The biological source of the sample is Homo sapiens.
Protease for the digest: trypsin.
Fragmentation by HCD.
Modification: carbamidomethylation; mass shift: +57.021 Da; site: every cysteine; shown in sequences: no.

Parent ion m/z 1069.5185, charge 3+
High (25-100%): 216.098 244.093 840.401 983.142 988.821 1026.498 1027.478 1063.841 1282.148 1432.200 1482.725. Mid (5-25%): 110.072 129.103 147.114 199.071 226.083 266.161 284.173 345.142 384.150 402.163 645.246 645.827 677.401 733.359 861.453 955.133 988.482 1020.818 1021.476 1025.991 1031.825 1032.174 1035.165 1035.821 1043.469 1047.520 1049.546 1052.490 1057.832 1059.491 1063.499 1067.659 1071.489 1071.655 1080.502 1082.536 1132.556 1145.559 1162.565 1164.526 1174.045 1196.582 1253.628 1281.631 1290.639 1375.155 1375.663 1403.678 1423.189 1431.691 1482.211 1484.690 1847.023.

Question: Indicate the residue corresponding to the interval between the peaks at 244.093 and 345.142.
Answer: The gap equals 101.049 and corresponds to threonine (T), which has a residue mass of 101.048.

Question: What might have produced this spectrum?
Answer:
1) NETGGGEGIEVLKNEPYEKDGEKGQYTHK | 0.99

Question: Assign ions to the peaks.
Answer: 110.072: Imm-H | 129.103: y1-H2O | 147.114: y1 | 216.098: a2 | 226.083: b2-H2O | 244.093: b2 | 266.161: y2-H2O | 284.173: y2 | 345.142: b3 | 384.150: b4-H2O | 402.163: b4 | 645.246: b7 | 645.827: y11²⁺ | 733.359: y6 | 840.401: y14²⁺ | 861.453: y7 | 988.482: y27³⁺ | 988.821: y27³⁺ isotope | 1025.991: y17²⁺ | 1043.469: b11 | 1047.520: y9 | 1063.499: p-H2O³⁺ | 1063.841: p-NH3³⁺ | 1071.489: b20-H2O²⁺ | 1080.502: b20²⁺ | 1082.536: y18²⁺ | 1162.565: y10 | 1164.526: b22-H2O²⁺ | 1196.582: y20²⁺ | 1281.631: y22²⁺ | 1290.639: y11 | 1423.189: y26-NH3²⁺ | 1431.691: y26²⁺ | 1432.200: y26²⁺ isotope | 1482.211: y27²⁺ | 1482.725: y27²⁺ isotope